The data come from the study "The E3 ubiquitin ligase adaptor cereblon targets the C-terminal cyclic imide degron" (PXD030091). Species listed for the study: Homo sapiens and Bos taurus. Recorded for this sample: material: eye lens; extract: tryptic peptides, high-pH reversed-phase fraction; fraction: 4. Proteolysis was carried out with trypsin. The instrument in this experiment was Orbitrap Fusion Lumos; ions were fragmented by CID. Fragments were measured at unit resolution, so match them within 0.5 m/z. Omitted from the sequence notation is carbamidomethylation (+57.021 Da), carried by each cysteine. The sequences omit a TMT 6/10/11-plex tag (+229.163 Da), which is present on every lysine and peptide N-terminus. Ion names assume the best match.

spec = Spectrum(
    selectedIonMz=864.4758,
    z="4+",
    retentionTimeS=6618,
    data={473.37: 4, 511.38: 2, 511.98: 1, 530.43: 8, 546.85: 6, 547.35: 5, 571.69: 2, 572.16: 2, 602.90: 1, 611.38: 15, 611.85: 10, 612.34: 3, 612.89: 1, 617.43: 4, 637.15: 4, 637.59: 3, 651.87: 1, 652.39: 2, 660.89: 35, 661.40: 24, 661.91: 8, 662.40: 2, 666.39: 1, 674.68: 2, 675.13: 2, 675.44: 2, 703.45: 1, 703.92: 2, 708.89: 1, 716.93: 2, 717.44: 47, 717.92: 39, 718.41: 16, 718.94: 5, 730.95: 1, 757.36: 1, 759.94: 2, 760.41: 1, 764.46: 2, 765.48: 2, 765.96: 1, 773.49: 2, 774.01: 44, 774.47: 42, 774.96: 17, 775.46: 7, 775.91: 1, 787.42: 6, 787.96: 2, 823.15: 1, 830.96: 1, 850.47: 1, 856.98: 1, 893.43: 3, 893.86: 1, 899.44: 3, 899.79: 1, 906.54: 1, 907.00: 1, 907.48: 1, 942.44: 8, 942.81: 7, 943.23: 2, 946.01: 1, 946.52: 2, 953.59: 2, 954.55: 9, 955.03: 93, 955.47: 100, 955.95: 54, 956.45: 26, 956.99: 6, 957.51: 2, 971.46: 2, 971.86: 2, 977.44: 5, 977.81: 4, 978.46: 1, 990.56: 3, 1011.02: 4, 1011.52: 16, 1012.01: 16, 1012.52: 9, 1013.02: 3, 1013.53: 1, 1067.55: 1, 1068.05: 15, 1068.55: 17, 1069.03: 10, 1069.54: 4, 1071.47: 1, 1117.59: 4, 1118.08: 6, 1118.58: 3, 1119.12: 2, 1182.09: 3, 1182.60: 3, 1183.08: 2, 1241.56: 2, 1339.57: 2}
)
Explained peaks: 547.35 = y3; 899.44 = y7; 955.47 = y17²⁺; 1012.01 = y18²⁺; 1068.55 = y19²⁺; 1117.59 = y20²⁺; 1182.09 = y21²⁺; 546.85 = b9²⁺; 611.38 = b10²⁺; 660.89 = b11²⁺; 717.44 = b12²⁺; 774.01 = b13²⁺; 473.37 = y2-NH3
Sequence: HIADLAGNAEVILPVPAFNVIN(deam)GGSHAGNK 0.95
Error: -1.0 ppm
Intensity explained: 35%
Cleavages seen: 7 of 29
Organism: Bos taurus
Observed mass: 3453.874 Da